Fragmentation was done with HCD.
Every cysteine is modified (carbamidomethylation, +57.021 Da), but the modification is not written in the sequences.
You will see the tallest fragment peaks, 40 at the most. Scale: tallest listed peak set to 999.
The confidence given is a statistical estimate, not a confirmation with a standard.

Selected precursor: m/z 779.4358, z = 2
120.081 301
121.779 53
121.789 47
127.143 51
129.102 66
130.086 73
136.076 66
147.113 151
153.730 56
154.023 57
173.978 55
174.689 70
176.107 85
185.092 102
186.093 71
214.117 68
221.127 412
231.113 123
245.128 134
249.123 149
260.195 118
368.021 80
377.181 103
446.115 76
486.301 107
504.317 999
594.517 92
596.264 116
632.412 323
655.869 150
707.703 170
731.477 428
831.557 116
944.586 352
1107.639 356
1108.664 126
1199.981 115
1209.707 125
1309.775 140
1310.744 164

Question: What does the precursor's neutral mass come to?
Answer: 1556.857 Da, which is the difference m/z − 1.00728 multiplied by 2.

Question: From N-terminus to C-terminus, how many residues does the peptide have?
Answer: 13 amino acid residues.

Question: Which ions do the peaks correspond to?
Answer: 504.32 (y4); 731.48 (y6); 221.13 (a2); 1107.64 (y9); 944.59 (y8); 632.41 (y5); 120.08 (imm. F); 147.11 (y1); 249.12 (b2); 245.13 (int(PF)); 231.11 (b2-18); 260.20 (y2); 596.26 (b5-18); 377.18 (int(YNV)); 130.09 (y1-17); 214.12 (int(NV)); 136.08 (imm. Y); 129.10 (y1-18)

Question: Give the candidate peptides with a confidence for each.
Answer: FTTTYNVVKPFLK (prob. 99%)